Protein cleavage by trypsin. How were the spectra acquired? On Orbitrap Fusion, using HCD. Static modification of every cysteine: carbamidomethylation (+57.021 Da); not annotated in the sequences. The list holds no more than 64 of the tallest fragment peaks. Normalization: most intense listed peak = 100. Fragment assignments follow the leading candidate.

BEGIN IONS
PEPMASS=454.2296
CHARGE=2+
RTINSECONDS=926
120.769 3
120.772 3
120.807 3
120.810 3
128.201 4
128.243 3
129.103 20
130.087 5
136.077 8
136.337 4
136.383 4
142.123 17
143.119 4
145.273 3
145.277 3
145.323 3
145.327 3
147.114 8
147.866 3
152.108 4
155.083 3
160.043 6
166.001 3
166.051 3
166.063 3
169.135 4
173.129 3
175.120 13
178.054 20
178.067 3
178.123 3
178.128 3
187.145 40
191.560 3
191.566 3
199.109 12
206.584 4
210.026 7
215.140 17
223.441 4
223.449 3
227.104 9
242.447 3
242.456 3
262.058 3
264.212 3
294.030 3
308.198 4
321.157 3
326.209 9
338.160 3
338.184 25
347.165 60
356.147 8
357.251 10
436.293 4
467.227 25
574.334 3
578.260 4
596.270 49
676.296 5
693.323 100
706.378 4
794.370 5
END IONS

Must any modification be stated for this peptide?
No, nothing to report.

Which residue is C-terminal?
Arginine (R)

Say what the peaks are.
| m/z | ion |
|---|---|
| 175.12 | y1 +R |
| 338.18 | y2 +Y |
| 467.23 | y3 +E |
| 596.27 | y4 +E |
| 693.32 | y5 +P |
| 347.17 | y5++ |
| 794.37 | y6 +T |
| 215.14 | b2 +IT |
| 321.16 | y2-NH3 |
| 578.26 | y4-H2O |
| 676.30 | y5-NH3 |
| 338.16 | y5-H2O++ |
| 187.15 | a2 |
| 199.11 | internal TP |
| 227.10 | internal PE |
| 356.15 | internal PEE |
| 136.08 | imm Y |

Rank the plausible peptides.
ITPEEYR (99%)

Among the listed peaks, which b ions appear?
b2.

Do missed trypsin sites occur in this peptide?
None present.

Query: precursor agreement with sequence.
m/z calculated: 454.2296. Resulting error: -0.1 ppm.

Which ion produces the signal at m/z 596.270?
For m/z 596.270, the assignment is y4: the last 4 residues (EEYR), charge 1+.